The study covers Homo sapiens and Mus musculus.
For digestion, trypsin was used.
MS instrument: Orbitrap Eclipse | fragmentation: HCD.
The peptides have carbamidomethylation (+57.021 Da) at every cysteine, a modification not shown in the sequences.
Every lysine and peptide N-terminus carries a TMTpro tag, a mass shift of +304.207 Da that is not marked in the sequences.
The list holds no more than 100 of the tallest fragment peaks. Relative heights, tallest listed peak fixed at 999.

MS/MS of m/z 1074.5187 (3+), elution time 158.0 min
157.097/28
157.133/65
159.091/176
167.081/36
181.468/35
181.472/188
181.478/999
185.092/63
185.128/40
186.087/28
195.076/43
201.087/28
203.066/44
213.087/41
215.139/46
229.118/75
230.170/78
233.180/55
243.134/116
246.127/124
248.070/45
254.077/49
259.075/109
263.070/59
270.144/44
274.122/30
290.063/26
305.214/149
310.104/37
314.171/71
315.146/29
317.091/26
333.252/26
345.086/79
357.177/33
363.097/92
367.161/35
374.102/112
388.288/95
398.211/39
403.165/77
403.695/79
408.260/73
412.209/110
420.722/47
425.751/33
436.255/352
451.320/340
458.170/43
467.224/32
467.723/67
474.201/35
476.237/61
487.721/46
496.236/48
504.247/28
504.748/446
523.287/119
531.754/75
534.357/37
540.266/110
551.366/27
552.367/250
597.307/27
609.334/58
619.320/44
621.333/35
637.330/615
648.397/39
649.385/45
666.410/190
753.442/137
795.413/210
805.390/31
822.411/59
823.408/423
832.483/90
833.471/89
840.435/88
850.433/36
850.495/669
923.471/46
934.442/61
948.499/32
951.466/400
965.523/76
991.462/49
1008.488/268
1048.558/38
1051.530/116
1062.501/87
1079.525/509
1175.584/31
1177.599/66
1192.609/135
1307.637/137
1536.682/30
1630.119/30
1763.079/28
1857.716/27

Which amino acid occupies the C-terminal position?
It is lysine (K).

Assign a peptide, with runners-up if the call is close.
MSNWQGAIDSCLEALEM[+15.9949]DPSNTK, 0.99

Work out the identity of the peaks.
- y_5, 850.495
- b_3, 637.330
- b_7, 1079.525
- b_4, 823.408
- b_5, 951.466
- b_1, 436.255
- y_1, 451.320
- b_6, 1008.488
- y_2, 552.367
- a_4, 795.413
- y_3, 666.410
- immonium W, 159.091
- tag ion, 305.214
- b_9, 1307.637
- y_4, 753.442
- b_8, 1192.609
- int CL-28, 246.127
- b_2, 523.287
- int LE, 243.134
- a_7, 1051.530
- int DSC, 363.097
- y_5-18, 832.483
- y_5-17, 833.471
- b_7-17, 1062.501
- int DSC-18, 345.086
- int CLE, 403.165
- y_6, 965.523
- int ID, 229.118
- a_1, 408.260
- int LEA, 314.171
- y_8-64, 1177.599
- int AI-28, 157.133
- int PS, 185.092
- b_5-17, 934.442
- int M[+15.9949]D, 263.070
- a_3, 609.334
- b_6-17, 991.462
- a_5, 923.471
- int LE-28, 215.139
- y_3-17, 649.385
- int SC, 248.070
- b_3-18, 619.320
- int DS, 203.066
- int DP, 213.087
- int AI, 185.128
- y_3-18, 648.397
- y_7-64, 1048.558
- y_2-18, 534.357
- int PS-18, 167.081
- int CLEA, 474.201
- y_5^2+, 425.751
- int GAID, 357.177
- y_6-17, 948.499
- b_8-17, 1175.584
- int CL, 274.122
- b_11-18, 1536.682
- int WQ, 315.146
- int EA, 201.087
- int QG, 186.087
- int PS-28, 157.097